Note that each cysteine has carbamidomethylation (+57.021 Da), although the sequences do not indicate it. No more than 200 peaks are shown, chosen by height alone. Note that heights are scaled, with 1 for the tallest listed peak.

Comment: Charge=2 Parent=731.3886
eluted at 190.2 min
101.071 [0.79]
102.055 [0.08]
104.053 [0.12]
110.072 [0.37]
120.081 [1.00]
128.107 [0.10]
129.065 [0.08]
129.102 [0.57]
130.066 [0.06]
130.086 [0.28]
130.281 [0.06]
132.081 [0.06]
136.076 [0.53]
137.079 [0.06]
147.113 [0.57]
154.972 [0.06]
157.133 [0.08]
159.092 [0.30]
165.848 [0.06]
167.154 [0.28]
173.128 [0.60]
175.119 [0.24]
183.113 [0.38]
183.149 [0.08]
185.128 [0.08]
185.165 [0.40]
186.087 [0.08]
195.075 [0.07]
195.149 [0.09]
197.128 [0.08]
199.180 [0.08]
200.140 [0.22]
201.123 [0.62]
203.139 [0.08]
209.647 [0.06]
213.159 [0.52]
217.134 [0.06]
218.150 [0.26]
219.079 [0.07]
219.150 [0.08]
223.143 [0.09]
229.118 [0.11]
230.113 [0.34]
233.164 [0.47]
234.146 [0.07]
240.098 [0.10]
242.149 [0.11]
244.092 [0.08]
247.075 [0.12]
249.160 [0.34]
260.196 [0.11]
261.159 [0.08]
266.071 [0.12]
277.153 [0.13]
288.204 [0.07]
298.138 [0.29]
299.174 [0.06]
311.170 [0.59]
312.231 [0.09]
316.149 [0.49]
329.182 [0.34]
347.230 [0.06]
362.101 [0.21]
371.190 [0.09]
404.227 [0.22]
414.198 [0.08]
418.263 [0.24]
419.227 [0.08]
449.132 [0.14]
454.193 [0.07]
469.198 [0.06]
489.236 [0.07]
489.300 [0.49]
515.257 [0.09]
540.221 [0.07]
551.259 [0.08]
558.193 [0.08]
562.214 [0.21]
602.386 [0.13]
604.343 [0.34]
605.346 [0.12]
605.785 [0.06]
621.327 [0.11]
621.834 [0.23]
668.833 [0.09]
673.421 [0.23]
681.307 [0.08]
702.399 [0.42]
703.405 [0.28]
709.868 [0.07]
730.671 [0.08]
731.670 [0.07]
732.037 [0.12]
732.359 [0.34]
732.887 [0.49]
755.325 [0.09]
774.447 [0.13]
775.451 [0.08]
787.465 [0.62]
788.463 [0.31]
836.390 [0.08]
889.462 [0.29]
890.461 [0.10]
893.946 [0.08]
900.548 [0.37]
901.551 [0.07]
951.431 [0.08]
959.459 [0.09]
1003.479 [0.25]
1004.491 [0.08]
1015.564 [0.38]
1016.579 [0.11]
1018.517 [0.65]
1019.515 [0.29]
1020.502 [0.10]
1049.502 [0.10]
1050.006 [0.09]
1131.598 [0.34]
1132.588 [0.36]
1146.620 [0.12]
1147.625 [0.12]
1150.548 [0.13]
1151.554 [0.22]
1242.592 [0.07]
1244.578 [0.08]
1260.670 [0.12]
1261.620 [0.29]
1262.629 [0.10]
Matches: {"LSDMDINAIAGTLK": 0.99}
Molecular formula: C62H108N16O22S
Calculated mass: 1460.7545 Da
Cleavages seen: 11 of 13
Protein's organism: Homo sapiens
Precursor neutral mass: 1460.763 Da
Assigned peaks:
imm. M	104.053
y(1)-H2O	129.102
y(1)-NH3	130.086
y(1)	147.113
a(2)	173.128
b(2)-H2O	183.113
b(2)	201.123
int AGT	230.113
int IAG	242.149
y(2)	260.196
b(3)-H2O	298.138
b(3)	316.149
int DMD	362.101
int DINA	414.198
y(4)	418.263
int SDMD	449.132
y(5)	489.300
b(5)	562.214
y(6)	602.386
y(7)	673.421
y(8)	787.465
y(8)+i	788.463
y(9)	900.548
y(9)+i	901.551
y(10)	1015.564
y(11)	1146.620
y(11)+i	1147.625
Likely co-fragmented peptide: VTQIEDAVSLWAK, charge 2, m/z 730.39; its peaks: y(2) 218.150, b(3) 329.182, y(3) 404.227, y(5) 604.343, y(7) 774.447, y(9) 1018.517, y(10) 1131.598

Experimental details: The sample was obtained from Homo sapiens. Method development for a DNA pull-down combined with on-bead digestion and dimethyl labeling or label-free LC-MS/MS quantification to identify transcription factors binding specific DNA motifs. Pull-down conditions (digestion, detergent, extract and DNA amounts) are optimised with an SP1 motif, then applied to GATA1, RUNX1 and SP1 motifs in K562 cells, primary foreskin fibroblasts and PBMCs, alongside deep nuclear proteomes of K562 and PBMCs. Experimental condition: material: peripheral blood mononuclear cell nuclear extract; treatment: none (nuclear proteome); extract: nuclear extract, FASP digest; method: label-free, SAX fractionation; fraction: SAX pH 6. Frag. method: HCD.